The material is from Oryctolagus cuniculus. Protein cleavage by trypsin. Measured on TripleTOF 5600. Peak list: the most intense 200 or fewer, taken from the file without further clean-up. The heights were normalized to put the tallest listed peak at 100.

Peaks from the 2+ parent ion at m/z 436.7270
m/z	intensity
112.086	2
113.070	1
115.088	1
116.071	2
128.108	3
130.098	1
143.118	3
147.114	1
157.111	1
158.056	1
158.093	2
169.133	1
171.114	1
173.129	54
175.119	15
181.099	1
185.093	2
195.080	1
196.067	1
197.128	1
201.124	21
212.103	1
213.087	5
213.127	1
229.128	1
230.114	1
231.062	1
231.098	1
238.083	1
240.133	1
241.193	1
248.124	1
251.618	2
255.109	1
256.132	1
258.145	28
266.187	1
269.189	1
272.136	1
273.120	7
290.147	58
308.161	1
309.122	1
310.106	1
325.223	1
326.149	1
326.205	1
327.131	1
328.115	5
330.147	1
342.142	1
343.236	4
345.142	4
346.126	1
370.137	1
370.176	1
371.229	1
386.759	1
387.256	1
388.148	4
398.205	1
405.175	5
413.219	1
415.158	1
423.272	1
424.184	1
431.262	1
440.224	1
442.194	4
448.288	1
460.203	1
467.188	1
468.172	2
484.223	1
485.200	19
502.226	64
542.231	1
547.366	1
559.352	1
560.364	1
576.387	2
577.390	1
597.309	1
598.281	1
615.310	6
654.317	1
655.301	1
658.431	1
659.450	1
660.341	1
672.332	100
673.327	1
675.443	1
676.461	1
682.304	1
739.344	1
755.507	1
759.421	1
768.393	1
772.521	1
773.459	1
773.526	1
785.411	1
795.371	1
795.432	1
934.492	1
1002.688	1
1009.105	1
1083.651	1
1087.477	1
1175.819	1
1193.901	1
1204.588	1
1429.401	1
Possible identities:
#1 SLGLPDDR [0.99]
Modified residues: none
Theoretical neutral mass: 871.4399 Da
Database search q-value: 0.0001
Observed mass: 871.439 Da
Residues the ladder does not order: none
Labelled peaks: 175.12 y1, 290.15 y2, 405.18 y3, 502.23 y4, 251.62 y4++, 615.31 y5, 308.16 y5++, 672.33 y6, 785.41 y7, 201.12 b2, 258.15 b3, 371.23 b4, 158.09 y1-NH3, 272.14 y2-H2O, 273.12 y2-NH3, 388.15 y3-NH3, 485.20 y4-NH3, 598.28 y5-NH3, 654.32 y6-H2O, 655.30 y6-NH3, 768.39 y7-NH3, 240.13 b3-H2O, 173.13 a2, 343.24 a4, 143.12 int. LG-CO, 171.11 int. LG, 185.09 int. PD-CO, 213.09 int. PD, 231.06 int. DD, 328.12 int. PDD, 112.09 immonium R-NH3